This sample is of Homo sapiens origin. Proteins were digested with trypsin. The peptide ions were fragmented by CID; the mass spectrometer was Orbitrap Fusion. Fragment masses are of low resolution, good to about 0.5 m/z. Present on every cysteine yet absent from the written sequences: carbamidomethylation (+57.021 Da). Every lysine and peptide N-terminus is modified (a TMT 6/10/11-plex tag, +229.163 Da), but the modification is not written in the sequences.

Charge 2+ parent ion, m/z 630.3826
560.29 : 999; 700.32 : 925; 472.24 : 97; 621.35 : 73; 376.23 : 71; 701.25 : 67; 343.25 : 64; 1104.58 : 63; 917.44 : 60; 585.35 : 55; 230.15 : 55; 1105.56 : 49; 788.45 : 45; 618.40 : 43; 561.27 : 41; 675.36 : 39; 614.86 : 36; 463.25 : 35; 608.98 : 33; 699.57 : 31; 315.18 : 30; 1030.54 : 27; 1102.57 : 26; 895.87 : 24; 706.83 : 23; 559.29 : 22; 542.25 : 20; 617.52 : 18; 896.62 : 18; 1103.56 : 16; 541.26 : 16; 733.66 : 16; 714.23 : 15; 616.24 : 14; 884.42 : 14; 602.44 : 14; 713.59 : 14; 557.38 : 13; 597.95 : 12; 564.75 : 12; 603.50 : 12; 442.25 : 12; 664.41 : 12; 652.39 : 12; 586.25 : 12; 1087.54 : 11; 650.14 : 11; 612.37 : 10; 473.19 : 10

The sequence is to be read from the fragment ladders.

The neutral mass of the precursor (m/z 630.3826, 2+) is 1258.751 Da.

y series (read from the C-terminus; start 19.018, water plus a proton):
y1 376.23: +357.21 = K(+229.16)
y2 463.25: +87.02 = S
y3 560.29: +97.04 = P
y4 675.36: +115.07 = D
y5 788.45: +113.09 = L/I
y6 917.44: +128.99 = E
MH+ exceeds the last y ion by 342.32, corresponding to L/I with the terminal +229.16

In the b series, reading runs from the N-terminus and begins at a proton (1.007):
b1 343.25: +342.24 = L/I with the terminal +229.16
b2 472.24: +128.99 = E
b3 585.35: +113.11 = L/I
b4 700.32: +114.97 = D
b6 884.42: +184.10 = tentatively A + L/I, or P + S, order unknown
Difference between MH+ less water and the last b ion: 357.33 = K(+229.16)

Answer: the peptide is IELDPSK, with calculated mass 1258.754 Da. The mass differences alone cannot distinguish L from I.

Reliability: very high
Fragment annotation:
m/z 376.23: y1
m/z 463.25: y2
m/z 560.29: y3
m/z 675.36: y4
m/z 788.45: y5
m/z 917.44: y6
m/z 343.25: b1
m/z 472.24: b2
m/z 585.35: b3
m/z 700.32: b4
m/z 884.42: b6
m/z 315.18: a1
m/z 621.35: precursor-H2O 2+
m/z 473.19: b2 isotope
m/z 561.27: y3 isotope
m/z 586.25: b3 isotope
m/z 701.25: b4 isotope